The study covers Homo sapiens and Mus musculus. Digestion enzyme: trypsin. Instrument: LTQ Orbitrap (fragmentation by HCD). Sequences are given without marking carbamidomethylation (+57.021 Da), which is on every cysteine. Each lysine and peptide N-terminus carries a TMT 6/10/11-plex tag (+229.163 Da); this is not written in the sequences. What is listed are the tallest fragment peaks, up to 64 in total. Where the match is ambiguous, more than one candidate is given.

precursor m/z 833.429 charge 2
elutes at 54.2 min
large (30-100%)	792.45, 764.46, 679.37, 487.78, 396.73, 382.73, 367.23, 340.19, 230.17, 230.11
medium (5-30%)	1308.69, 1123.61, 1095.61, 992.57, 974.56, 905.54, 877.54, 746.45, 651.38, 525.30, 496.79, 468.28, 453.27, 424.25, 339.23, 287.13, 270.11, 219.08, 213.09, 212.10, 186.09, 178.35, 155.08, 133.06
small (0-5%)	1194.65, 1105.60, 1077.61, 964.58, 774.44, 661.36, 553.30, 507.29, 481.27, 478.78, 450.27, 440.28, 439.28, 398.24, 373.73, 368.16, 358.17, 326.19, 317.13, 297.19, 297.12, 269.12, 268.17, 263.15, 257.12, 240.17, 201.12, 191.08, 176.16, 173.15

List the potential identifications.
HTGPGILSMANAGPN - 99%

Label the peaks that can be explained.
133.06 is y1, 155.08 is internal-GP, 186.09 is internal-AN, 191.08 is internal-SM-CO, 201.12 is internal-LS, 212.10 is y2-H2O, 213.09 is y2-NH3, 219.08 is internal-SM, 230.11 is y2, 230.17 is cleaved tag, 257.12 is internal-ANA, 268.17 is internal-PGI, 269.12 is y3-H2O, 270.11 is y3-NH3, 287.13 is y3, 317.13 is internal-MAN, 339.23 is a1, 358.17 is y4, 367.23 is b1, 440.28 is a2, 450.27 is b2-H2O, 453.27 is b7(2+), 468.28 is b2, 487.78 is b8-H2O(2+), 496.79 is b8(2+), 507.29 is b3-H2O, 525.30 is b3, 553.30 is b9-H2O(2+), 651.38 is a5, 661.36 is b5-H2O, 679.37 is b5, 764.46 is a6, 774.44 is b6-H2O, 792.45 is b6, 877.54 is a7, 905.54 is b7, 964.58 is a8, 974.56 is b8-H2O, 992.57 is b8, 1095.61 is a9, 1105.60 is b9-H2O, 1123.61 is b9, 1194.65 is b10, 1308.69 is b11

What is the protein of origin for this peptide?
Peptidyl-prolyl cis-trans isomerase A (PPIA, P62937, Homo sapiens), residues 92 to 106 (other genes whose proteins hold it: 1).

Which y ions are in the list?
y1, y2, y3 and y4.